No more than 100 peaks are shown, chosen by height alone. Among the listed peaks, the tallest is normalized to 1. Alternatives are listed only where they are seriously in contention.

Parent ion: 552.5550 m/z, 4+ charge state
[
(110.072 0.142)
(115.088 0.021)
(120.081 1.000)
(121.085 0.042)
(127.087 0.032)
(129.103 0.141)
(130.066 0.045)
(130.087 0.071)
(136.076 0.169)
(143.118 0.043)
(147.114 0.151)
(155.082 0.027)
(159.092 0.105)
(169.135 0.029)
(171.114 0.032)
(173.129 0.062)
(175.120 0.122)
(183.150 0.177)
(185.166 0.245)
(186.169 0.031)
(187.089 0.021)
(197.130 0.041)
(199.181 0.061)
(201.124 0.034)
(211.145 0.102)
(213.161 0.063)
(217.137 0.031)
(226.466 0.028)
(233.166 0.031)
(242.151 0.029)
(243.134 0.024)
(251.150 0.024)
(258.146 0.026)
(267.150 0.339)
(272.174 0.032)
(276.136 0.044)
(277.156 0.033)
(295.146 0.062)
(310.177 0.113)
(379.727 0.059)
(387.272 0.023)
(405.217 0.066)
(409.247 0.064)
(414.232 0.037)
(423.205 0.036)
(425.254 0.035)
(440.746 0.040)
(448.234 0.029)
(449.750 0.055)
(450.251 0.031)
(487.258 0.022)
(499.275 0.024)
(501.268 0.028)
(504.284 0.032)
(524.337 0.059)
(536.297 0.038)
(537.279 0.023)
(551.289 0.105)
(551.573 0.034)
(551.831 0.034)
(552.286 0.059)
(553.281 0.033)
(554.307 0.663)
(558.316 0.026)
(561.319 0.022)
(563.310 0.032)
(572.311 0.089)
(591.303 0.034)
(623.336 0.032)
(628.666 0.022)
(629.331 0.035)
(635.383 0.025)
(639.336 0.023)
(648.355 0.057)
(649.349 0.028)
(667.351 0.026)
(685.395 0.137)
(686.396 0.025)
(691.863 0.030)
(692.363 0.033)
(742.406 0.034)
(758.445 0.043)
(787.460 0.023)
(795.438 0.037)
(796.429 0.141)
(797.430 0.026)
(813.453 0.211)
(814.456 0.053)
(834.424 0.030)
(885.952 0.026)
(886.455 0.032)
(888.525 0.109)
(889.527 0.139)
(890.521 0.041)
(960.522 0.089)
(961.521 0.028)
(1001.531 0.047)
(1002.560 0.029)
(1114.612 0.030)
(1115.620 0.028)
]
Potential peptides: {"IPILGSMLHMIGGEPHHVLR": "near certain, 99%"}
Mods: none | Calculated monoisotopic mass: 2206.1867 Da | Precursor error: +1.9 ppm
Ion assignments: a2+ at 183.150, Imm-H at 110.072, y1+ at 175.120, b2+ at 211.145, y4+ at 524.337, y6++ at 379.727, y9+ at 1001.531, y6+ at 758.445, y12++ 13C at 692.363, y16++ 13C at 886.455, y11++ at 623.336, y10+ at 1114.612, y12++ at 691.863, y9++ at 501.268, y10+ 13C at 1115.620, y16++ at 885.952, y13+++ at 499.275, y3+ at 387.272, y17+++ at 628.666

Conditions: Cleaved with trypsin. The fragmentation method was HCD.